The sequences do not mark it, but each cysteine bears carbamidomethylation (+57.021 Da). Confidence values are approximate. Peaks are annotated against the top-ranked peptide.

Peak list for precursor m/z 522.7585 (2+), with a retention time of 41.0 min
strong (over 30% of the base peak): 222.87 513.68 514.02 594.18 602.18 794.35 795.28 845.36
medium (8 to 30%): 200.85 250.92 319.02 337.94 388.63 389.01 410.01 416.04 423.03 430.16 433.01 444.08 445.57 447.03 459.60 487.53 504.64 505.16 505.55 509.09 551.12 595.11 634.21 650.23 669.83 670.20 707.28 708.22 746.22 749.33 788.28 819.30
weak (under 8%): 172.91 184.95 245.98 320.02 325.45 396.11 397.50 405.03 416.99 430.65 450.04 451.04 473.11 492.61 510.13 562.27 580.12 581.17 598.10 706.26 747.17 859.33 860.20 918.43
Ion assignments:
mz,ion
319.02,y3 +SGR
447.03,y4 +Q
594.18,y5 +F
707.28,y6 +I
794.35,y7 +S
397.50,y7++
250.92,b2 +SY
337.94,b3 +S
451.04,b4 +I
598.10,b5 +F
433.01,b4-H2O
580.12,b5-H2O
222.87,a2
513.68,parent-H2O++
595.11,y5 isotope
795.28,y7 isotope
Ranking:
- SYSIFQSGR (high)
Monoisotopic mass: 1043.5036 Da | Precursor error: -1.1 ppm | Precursor neutral mass: 1043.502 Da

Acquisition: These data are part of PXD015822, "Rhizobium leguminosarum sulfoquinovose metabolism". Species sampled: Rhizobium cf. leguminosarum. Recorded for this sample: material: whole cell lysate; treatment: sulfoquinovose. The digesting enzyme was trypsin. Acquired on LTQ Orbitrap Elite with CID. MS2 resolution: low (0.5 m/z tolerance).